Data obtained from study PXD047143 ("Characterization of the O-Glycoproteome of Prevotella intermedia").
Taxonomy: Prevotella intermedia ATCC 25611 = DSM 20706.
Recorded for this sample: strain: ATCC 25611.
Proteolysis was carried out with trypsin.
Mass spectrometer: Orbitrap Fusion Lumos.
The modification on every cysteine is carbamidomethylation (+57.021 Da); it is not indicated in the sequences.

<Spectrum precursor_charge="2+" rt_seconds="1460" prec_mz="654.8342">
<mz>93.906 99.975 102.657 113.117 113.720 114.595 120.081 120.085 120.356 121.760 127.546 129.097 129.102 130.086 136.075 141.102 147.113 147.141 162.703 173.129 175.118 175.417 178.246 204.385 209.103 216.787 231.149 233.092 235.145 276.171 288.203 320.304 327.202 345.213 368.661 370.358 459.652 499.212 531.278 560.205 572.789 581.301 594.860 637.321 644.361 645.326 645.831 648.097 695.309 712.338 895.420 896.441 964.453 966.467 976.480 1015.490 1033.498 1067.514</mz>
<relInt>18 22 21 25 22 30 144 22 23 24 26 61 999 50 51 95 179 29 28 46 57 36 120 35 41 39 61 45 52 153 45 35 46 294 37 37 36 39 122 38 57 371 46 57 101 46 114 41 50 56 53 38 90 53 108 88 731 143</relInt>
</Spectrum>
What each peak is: imm(F) = 120.081, y1-H2O+ = 129.102, y1-NH3+ = 130.086, y1+ = 147.113, b2+ = 276.171, y3-H2O+ = 327.202, y3+ = 345.213, y5+ = 531.278, y11-NH3++ = 572.789, y11++ = 581.301, y6+ = 644.361, p-H2O++ = 645.831, b9+ = 964.453, y9+ = 976.480, y10-H2O+ = 1015.490, y10+ = 1033.498
Candidate: FKGSNMLGEPTK (confidence 99%)
Mods: none; Precursor mass error: -0.4 ppm; Share of listed intensity explained: 66%; Cleavages seen: 7 of 11; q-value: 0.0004; Stretches of unproven order: S4-M6, G8-E9, P10-T11